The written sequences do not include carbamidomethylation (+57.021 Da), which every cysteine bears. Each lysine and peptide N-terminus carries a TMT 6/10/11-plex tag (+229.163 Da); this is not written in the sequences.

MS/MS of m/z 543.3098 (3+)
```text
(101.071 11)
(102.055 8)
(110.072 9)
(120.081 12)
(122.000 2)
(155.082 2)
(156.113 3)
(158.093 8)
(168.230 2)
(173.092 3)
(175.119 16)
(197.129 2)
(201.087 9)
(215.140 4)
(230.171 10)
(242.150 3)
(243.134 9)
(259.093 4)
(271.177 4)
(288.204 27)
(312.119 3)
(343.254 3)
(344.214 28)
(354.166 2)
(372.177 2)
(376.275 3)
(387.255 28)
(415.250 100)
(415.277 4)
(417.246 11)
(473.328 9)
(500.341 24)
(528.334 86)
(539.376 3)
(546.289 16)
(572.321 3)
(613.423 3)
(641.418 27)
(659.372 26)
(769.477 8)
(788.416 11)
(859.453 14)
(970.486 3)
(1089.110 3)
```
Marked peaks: 175.119 [y1], 288.204 [y2], 417.246 [y3], 546.289 [y4], 659.372 [y5], 788.416 [y6], 859.453 [y7], 344.214 [b1], 415.250 [b2], 528.334 [b3], 641.418 [b4], 769.477 [b5], 158.093 [y1-NH3], 271.177 [y2-NH3], 970.486 [y8-NH3], 387.255 [a2], 500.341 [a3], 613.423 [a4], 173.092 [internal-AE-CO], 201.087 [internal-AE], 215.140 [internal-EL-CO], 242.150 [internal-LQ], 243.134 [internal-EL], 259.093 [internal-EE], 354.166 [internal-ELE-H2O], 372.177 [internal-ELE], 101.071 [imm. Q], 102.055 [imm. E], 230.171 [cleaved tag]
Sequence: NALLQAELEELR
Conf.: 0.99
Molecular formula: C68[13C]4H123N18[15N]O23; Monoisotopic mass: 1626.9144 Da; Mass error: -4.2 ppm; Backbone bonds with an ion: 11 of 11; Precursor neutral mass: 1626.908 Da

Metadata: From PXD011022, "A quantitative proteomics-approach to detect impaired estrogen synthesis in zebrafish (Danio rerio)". Sample origin: Danio rerio. Proteins were digested with trypsin. Measured on Q Exactive.